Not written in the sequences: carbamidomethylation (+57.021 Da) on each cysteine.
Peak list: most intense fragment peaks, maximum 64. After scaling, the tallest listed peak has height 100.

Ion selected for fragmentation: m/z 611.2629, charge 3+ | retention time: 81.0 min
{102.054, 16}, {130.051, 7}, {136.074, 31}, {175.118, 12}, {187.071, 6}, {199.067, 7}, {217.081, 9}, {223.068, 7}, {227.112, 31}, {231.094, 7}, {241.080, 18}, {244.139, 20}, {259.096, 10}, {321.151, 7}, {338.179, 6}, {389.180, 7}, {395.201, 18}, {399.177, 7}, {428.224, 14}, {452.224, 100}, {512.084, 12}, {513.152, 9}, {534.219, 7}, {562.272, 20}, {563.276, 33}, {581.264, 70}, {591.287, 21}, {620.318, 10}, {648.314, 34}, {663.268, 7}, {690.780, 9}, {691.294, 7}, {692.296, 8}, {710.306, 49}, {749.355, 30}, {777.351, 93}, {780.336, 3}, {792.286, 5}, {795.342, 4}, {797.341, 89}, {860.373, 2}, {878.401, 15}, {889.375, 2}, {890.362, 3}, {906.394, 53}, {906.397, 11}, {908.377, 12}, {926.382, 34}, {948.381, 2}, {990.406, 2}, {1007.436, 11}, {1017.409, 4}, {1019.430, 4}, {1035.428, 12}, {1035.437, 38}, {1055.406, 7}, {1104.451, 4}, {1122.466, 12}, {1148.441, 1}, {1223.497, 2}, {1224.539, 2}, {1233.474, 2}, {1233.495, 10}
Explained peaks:
* 175.118 = y1
* 338.179 = y2
* 395.201 = y3
* 452.224 = y4
* 581.264 = y5
* 710.306 = y6
* 797.341 = y7
* 399.177 = y7^2
* 926.382 = y8
* 244.139 = b2
* 428.224 = b4
* 591.287 = b5
* 648.314 = b6
* 777.351 = b7
* 389.180 = b7^2
* 906.394 = b8
* 1035.437 = b9
* 1122.466 = b10
* 690.780 = b12^2
* 321.151 = y2-NH3
* 692.296 = y6-H2O
* 908.377 = y8-H2O
* 227.112 = b2-NH3
* 889.375 = b8-NH3
* 1104.451 = b10-H2O
* 1233.495 = b11-H2O
* 620.318 = a6
* 749.355 = a7
* 878.401 = a8
* 1007.436 = a9
* 187.071 = internal GE
* 217.081 = internal ES
* 534.219 = internal PSYGE
* 102.054 = Imm-E
* 136.074 = Imm-Y
Suggested sequence: SRPSYGEEESEEGGYR
ID confidence: 99%
Modifications: none
Mass error: +0.7 ppm
Matched intensity: 81%
Cleavages seen: 13 of 15
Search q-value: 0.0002
Observed mass: 1830.767 Da

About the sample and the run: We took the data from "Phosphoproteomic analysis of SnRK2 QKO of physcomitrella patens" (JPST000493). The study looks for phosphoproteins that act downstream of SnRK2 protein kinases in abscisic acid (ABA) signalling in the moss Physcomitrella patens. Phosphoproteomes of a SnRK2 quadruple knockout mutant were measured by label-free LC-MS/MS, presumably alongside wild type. Experimental condition: organism: Physcomitrella patens. The digesting enzyme was trypsin. Measurements were performed with TripleTOF 5600 as the instrument.